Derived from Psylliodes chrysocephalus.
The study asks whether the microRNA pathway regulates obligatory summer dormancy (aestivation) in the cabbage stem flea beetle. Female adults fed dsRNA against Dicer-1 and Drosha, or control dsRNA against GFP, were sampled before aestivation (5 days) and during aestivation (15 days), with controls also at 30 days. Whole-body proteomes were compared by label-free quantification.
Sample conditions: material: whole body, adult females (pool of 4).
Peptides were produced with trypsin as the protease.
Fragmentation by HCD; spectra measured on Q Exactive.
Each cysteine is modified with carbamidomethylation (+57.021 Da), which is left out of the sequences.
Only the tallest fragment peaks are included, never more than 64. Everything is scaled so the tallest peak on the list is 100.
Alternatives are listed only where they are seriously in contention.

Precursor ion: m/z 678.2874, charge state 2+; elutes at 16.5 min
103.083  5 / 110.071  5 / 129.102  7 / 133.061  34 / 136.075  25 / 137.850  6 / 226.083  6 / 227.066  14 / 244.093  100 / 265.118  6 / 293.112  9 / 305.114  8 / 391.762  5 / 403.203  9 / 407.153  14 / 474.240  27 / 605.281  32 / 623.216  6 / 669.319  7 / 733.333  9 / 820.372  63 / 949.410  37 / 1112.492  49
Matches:
  DQYESQMANNR | almost certain
PTMs: none; Elemental formula: C53H82N18O22S; Matched intensity: 83%; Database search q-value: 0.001
Assigned peaks: immonium Y = 136.075, b2-H2O = 226.083, b2-NH3 = 227.066, b2 = 244.093, int. YE-CO = 265.118, int. YE = 293.112, y3 = 403.203, b3 = 407.153, y4 = 474.240, y5 = 605.281, y6 = 733.333, y7 = 820.372, y8 = 949.410, y9 = 1112.492